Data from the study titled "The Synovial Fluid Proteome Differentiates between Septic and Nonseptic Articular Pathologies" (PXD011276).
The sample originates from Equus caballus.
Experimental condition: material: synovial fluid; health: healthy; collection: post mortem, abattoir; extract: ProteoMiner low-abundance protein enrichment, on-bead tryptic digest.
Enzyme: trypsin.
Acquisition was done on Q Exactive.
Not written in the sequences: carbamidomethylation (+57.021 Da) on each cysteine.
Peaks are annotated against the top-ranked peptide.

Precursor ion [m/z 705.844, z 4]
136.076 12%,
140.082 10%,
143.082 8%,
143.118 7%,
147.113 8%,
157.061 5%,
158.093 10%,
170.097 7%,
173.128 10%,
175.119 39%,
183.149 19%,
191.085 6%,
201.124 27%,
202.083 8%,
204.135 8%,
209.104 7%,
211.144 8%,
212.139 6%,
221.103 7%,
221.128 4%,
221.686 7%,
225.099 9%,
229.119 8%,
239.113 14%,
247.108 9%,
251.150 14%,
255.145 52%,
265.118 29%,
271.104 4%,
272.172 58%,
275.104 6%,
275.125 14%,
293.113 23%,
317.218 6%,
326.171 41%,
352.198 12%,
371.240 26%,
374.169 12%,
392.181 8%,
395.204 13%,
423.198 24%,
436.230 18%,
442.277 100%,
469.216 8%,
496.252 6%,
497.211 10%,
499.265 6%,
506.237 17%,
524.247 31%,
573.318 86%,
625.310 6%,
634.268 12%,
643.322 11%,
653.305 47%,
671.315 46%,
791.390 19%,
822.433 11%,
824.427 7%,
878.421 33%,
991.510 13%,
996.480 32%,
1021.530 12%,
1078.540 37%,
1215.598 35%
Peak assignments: y(1) +R = 175.119, y(2) +P = 272.172, y(3) +V = 371.240, y(4) +A = 442.277, y(5) +M = 573.318, y(7) +SM = 791.390, y(8) +S = 878.421, y(9) +L = 991.510, y(9)(2+) = 496.252, y(10) +S = 1078.540, y(11) +H = 1215.598, b(4) = 423.198, b(5) +T = 524.247, b(6) +F = 671.315, b(9) +PLD = 996.480, y(1)-NH3 = 158.093, y(2)-NH3 = 255.145, b(5)-H2O = 506.237, b(6)-H2O = 653.305, a(4) = 395.204, a(6) = 643.322, internal LS-CO = 173.128, internal PL-CO = 183.149, internal LS = 201.124, internal SN = 202.083, internal AH = 209.104, internal PL = 211.144, internal HT-H2O = 221.103, internal HS = 225.099, internal DI = 229.119, internal HT = 239.113, internal IH = 251.150, internal HH = 275.125, internal PLD = 326.171, internal IHT = 352.198, internal IHTF = 499.265
Ranked matches:
#1 GDIHTFPLDLSNSAHHSLSSMMAVPR	99%
Molecular formula: C121H190N36O38S2
Calculated monoisotopic mass: 2819.3483 Da
Share of listed intensity explained: 78%
Bonds covered: 14 of 25
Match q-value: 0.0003
Protein's organism: Equus caballus
Observed mass: 2819.347 Da